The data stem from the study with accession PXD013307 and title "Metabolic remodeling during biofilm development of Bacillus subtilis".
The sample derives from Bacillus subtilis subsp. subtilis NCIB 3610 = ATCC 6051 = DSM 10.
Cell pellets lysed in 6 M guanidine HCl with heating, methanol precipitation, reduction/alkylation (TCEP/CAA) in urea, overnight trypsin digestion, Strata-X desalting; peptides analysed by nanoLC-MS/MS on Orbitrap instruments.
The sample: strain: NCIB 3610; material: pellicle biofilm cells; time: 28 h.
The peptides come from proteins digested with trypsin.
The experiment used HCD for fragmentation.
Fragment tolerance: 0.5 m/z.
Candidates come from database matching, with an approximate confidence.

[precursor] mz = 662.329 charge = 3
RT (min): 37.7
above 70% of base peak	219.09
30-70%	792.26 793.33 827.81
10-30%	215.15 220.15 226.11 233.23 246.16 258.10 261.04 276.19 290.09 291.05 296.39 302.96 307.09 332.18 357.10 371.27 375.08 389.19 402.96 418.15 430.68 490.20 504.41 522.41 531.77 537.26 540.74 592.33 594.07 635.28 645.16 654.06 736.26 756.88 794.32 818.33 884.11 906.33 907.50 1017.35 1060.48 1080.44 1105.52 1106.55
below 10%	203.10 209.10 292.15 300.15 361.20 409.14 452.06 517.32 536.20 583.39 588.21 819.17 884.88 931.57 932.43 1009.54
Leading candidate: AFIAAC[+57.0215]YQELGKEEEVK
Probability correct: 99%
Alternative assignments: none found
Mods: carbamidomethylation on C6
Chemical formula: C88H137N21O29S
Intensity explained: 33%
From protein: Nitric oxide synthase oxygenase (nos, O34453)
Organism: Bacillus subtilis
Measured neutral mass: 1983.965 Da
Peak annotations: 219.09: b2 | 246.16: y2 | 332.18: b3 | 375.08: y3 | 504.41: y4 | 792.26: y13++ | 818.33: y7 | 819.17: y7 isotope | 827.81: y14++ | 884.11: y15++ | 931.57: y8 | 1060.48: y9